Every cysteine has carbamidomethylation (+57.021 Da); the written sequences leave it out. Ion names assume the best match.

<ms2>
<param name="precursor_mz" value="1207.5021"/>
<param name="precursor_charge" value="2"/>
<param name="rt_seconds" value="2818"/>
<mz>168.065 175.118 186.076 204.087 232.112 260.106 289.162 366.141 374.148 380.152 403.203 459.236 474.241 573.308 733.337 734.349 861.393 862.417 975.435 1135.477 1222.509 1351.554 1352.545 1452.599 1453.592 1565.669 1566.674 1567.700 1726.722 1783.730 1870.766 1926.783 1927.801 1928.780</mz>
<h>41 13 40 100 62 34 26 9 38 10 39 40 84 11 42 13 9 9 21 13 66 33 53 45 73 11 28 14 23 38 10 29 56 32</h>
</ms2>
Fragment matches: 474.24 -> y4, 1453.59 -> y12 isotope, 1222.51 -> y10, 232.11 -> a2, 1927.80 -> y17 isotope, 1452.60 -> y12, 733.34 -> y6, 403.20 -> y3, 374.15 -> b4, 260.11 -> b2, 1351.55 -> y11, 1926.78 -> y17, 1566.67 -> y13 isotope, 289.16 -> y2, 975.44 -> y8, 1135.48 -> y9, 175.12 -> y1, 1565.67 -> y13, 573.31 -> y5, 861.39 -> y7
Proposed sequence: CVGGIGSGCLTESCNQCVANNR with an M+1 precursor
Reliability: uncertain, 40%
Not ruled out: something unlisted (uncertain, 60%)
Measured neutral mass: 2412.990 Da (M+1 peak)

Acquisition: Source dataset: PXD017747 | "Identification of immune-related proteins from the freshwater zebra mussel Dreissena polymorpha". Sample source (organism): Dreissena polymorpha. Protein cleavage by trypsin. Run on Q Exactive HF.